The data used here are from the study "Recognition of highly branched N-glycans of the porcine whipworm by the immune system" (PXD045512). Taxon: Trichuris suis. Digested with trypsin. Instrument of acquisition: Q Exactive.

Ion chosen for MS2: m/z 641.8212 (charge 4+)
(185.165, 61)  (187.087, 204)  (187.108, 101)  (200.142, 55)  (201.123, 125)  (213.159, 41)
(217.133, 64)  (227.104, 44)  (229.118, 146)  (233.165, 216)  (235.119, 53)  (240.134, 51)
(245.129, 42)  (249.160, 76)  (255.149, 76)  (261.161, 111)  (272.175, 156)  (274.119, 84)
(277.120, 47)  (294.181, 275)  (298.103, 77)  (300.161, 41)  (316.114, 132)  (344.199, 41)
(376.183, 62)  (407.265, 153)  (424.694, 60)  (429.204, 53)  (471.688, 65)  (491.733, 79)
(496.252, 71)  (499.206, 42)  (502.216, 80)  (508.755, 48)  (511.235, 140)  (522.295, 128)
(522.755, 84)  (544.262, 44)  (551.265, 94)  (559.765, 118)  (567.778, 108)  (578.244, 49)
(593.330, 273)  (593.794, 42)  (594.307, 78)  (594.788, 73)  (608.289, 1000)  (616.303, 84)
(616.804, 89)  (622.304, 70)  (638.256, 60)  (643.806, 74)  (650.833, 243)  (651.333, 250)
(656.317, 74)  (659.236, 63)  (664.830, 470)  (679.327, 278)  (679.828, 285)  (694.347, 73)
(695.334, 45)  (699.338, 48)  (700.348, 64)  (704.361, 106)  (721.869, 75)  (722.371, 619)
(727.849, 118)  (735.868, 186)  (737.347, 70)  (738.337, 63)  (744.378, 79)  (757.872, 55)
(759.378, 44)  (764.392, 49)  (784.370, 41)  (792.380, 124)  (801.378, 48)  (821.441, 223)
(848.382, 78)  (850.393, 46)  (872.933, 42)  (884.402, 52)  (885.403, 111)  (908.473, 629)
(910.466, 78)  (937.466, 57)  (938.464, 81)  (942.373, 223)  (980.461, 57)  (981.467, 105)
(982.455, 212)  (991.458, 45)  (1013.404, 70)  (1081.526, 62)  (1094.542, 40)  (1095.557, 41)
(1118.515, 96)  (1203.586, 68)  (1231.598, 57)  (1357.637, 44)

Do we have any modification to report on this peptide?
No, there is none to report.

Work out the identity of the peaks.
294.181 -> y2; 407.265 -> y3; 522.295 -> y4; 593.330 -> y5; 722.371 -> y6; 821.441 -> y7; 908.473 -> y8; 1094.542 -> y9; 240.134 -> b3; 544.262 -> b10^2; 593.794 -> b11^2; 622.304 -> b12^2; 1357.637 -> b13; 679.327 -> b13^2; 735.868 -> b14^2; 704.361 -> y6-18; 298.103 -> int. EAD-18; 316.114 -> int. EAD; 578.244 -> int. PPHMD; 679.828 -> b13^2 13C

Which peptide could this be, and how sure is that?
  AAPPHMDRNPVGNLWSVEADLFK, probability 0.99

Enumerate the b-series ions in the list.
b3, b10, b11, b12, b13 and b14.

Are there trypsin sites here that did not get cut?
1 missed: after R8.

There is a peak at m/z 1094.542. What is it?
You are looking at y9 at m/z 1094.542, which corresponds to the last 9 residues (WSVEADLFK), charge 1+.

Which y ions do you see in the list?
y2, y3, y4, y5, y6, y7, y8 and y9.